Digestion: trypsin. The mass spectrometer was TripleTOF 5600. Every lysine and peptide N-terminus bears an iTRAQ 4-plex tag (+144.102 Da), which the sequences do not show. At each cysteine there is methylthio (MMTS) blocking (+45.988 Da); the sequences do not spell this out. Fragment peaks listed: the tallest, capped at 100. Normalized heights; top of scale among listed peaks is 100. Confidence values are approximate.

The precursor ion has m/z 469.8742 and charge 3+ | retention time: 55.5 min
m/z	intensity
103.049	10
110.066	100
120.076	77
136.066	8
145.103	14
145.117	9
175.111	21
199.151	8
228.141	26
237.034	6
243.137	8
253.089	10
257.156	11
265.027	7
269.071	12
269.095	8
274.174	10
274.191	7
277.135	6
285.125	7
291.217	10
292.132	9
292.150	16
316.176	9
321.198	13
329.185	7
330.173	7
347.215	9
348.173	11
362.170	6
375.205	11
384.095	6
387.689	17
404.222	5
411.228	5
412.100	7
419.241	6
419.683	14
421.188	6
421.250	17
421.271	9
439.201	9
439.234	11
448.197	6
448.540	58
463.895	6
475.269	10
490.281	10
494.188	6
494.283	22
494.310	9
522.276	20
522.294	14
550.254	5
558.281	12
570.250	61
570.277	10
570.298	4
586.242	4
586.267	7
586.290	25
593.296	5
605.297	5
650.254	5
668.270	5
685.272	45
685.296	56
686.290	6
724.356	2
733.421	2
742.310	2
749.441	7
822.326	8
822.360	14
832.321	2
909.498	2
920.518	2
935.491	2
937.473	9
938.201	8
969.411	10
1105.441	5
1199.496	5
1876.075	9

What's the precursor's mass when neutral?
1406.601 Da. Working: subtract the proton mass 1.00728 from the m/z, then multiply by 3.

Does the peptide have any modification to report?
Yes, namely oxidation on M1.

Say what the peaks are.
[(257.156, "y2-NH3"), (274.191, "y2"), (292.150, "b1"), (362.170, "b4^2+"), (404.222, "y3-NH3"), (412.100, "internal-DCF"), (419.683, "b5^2+"), (421.250, "y3"), (448.540, "precursor-CH4SO^3+"), (494.188, "b6^2+"), (558.281, "a3"), (570.250, "y4"), (586.290, "b3"), (685.272, "y5"), (822.326, "y6"), (969.411, "y7")]

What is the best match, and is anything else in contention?
M[+15.9949]FFHDCFVR - very strong

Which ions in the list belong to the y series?
y2, y3, y4, y5, y6 and y7.

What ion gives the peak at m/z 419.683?
m/z: 419.683 | Ion: b5^2+ | Description: the first 5 residues (MFFHD), charge 2+

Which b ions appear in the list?
b1, b3, b4, b5 and b6.

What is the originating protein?
Peroxidase 56 (PER56, Q9LXG3), residues 69 to 77 (shared; other genes: 2).